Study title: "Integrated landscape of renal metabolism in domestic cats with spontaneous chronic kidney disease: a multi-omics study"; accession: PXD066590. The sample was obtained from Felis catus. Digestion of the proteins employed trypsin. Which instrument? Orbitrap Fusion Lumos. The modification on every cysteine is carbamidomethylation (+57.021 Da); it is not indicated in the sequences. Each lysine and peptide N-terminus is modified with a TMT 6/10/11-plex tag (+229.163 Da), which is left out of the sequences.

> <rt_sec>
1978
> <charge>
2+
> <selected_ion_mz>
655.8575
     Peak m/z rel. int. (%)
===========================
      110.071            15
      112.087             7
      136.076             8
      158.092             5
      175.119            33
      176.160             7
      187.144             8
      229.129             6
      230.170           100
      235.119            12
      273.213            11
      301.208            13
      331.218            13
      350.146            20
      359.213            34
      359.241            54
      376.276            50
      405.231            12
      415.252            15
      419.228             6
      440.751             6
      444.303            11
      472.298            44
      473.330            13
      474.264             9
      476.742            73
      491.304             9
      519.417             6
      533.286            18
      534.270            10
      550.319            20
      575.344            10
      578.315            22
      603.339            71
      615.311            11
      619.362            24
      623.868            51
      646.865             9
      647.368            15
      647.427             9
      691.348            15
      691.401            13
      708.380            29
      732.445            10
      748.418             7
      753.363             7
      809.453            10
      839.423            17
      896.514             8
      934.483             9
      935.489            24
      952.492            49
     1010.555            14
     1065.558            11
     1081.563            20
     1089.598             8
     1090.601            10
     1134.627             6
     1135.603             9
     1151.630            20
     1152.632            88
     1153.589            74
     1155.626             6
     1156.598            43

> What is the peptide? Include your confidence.
ELMPHDLAR (99%)

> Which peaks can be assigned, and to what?
110.07 is imm(H), 112.09 is imm(R-NH3), 158.09 is y1-NH3, 175.12 is y1, 229.13 is y2-NH3, 230.17 is intact tag, 235.12 is int(PH), 331.22 is a1, 350.15 is int(PHD), 359.21 is b1, 359.24 is y3, 419.23 is b5++, 444.30 is a2, 472.30 is b2, 474.26 is y4, 476.74 is b6++, 533.29 is b7++, 534.27 is int(PHDLA), 575.34 is a3, 603.34 is b3, 691.35 is y6-NH3, 708.38 is y6, 839.42 is y7, 935.49 is y8-NH3, 1065.56 is b7

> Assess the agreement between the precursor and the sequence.
Calculated m/z: 655.8580; error: -0.8 ppm.

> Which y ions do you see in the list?
y1, y3, y4, y6 and y7.